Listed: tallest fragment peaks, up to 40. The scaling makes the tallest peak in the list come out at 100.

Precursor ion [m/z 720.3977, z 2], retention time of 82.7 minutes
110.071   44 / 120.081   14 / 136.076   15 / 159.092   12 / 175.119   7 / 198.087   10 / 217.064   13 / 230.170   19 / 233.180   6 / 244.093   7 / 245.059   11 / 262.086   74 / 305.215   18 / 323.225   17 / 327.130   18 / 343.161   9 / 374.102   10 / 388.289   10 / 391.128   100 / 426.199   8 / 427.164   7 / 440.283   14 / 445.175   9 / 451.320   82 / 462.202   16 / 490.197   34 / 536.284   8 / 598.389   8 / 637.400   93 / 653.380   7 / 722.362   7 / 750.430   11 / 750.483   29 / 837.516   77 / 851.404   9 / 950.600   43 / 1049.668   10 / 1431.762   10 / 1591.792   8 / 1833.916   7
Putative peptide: M[Oxidation]NEVISLWK[TMTpro] (99%)
Modifications: oxidation on M1 and a TMTpro tag on K9; Precursor error: -0.4 ppm
Identified fragments: 159.092 = imm W, 198.087 = b(2)-CH4SO+, 244.093 = int NE, 245.059 = b(2)-NH3+, 262.086 = b(2)+, 305.215 = whole tag, 327.130 = b(3)-CH4SO+, 343.161 = int NEV, 374.102 = b(3)-NH3+, 391.128 = b(3)+, 426.199 = b(4)-CH4SO+, 451.320 = y(1)+, 462.202 = a(4)+, 490.197 = b(4)+, 637.400 = y(2)+, 750.483 = y(3)+, 837.516 = y(4)+, 950.600 = y(5)+, 1049.668 = y(6)+

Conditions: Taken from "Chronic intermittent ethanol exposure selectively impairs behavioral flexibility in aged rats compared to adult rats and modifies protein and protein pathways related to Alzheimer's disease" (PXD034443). Derived from Rattus norvegicus. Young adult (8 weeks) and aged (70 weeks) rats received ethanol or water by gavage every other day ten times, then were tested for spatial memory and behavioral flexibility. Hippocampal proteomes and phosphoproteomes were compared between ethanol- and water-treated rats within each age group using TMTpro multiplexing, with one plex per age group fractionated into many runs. Sample details: material: hippocampus; time: young adult (8 weeks old at start); tmt mix: ethanol gavage and water gavage rats; fraction: 7. The sample was digested using trypsin. Instrument used: Q Exactive HF.